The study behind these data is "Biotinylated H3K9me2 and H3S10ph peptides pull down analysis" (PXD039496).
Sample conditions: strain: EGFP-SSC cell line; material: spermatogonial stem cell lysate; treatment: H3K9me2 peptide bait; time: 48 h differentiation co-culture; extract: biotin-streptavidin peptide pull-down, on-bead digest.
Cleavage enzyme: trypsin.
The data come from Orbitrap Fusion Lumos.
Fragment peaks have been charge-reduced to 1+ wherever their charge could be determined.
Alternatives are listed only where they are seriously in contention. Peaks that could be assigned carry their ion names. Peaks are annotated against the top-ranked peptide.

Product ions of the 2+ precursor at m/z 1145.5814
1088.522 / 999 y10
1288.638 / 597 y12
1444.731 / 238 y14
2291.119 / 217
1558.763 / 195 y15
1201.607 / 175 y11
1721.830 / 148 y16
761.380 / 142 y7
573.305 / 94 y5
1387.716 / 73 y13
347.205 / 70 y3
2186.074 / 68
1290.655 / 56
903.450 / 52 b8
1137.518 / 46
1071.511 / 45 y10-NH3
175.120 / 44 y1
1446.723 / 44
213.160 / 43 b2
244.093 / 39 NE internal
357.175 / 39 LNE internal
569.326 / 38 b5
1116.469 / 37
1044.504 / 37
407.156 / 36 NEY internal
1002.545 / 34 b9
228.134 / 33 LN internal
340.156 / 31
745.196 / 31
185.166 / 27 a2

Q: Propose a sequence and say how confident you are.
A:
#1 VLLNEYNGVSLPTESTPEATR, probability 99%

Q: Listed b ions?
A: b2, b5, b8 and b9.